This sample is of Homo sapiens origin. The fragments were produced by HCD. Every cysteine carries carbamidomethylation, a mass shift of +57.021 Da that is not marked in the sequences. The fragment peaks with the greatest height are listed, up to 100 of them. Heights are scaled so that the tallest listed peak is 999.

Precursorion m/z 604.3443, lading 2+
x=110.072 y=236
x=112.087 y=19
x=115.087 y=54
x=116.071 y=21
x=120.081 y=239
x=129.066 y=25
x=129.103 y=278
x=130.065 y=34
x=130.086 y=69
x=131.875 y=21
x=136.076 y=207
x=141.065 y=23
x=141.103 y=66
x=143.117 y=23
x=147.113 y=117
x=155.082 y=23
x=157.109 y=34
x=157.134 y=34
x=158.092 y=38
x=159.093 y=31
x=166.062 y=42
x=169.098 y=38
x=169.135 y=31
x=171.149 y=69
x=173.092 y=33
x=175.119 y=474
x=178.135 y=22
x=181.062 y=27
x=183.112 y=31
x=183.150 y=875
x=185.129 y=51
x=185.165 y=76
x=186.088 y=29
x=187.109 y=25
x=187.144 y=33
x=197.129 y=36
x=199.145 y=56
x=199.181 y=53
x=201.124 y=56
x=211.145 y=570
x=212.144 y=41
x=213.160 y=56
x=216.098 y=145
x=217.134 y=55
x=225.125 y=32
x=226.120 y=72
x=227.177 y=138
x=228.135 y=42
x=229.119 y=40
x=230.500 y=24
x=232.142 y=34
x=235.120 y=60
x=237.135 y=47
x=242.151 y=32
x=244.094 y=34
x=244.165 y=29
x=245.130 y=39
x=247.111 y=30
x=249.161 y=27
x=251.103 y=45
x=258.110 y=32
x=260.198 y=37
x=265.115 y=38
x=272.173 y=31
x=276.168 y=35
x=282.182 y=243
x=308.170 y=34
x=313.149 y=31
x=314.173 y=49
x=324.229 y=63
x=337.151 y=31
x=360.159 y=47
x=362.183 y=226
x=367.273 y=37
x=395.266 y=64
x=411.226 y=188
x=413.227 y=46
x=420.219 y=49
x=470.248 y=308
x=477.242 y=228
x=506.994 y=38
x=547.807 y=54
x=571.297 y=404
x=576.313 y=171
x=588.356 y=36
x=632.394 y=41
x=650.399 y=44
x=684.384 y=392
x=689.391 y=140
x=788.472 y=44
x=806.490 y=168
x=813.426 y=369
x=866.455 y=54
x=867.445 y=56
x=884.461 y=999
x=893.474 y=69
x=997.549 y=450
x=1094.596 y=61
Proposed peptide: LPIAELTGHTR 99%
Modifications: none
Molecular formula: C53H90N16O16
Calculated monoisotopic mass: 1206.6721 Da
Error: +1.6 ppm
Bonds covered: 10 of 10
Observed mass: 1206.674 Da
Annotation:
* 110.072 = imm H
* 112.087 = imm R-NH3
* 157.109 = y1-H2O
* 157.134 = internal IA-CO
* 158.092 = y1-NH3
* 175.119 = y1
* 183.150 = a2
* 185.129 = internal IA
* 211.145 = b2
* 276.168 = y2
* 282.182 = internal PIA
* 314.173 = internal IAE
* 324.229 = b3
* 367.273 = a4
* 395.266 = b4
* 411.226 = internal PIAE
* 413.227 = y3
* 470.248 = y4
* 547.807 = y10++
* 571.297 = y5
* 684.384 = y6
* 813.426 = y7
* 866.455 = y8-H2O
* 884.461 = y8
* 997.549 = y9
* 1094.596 = y10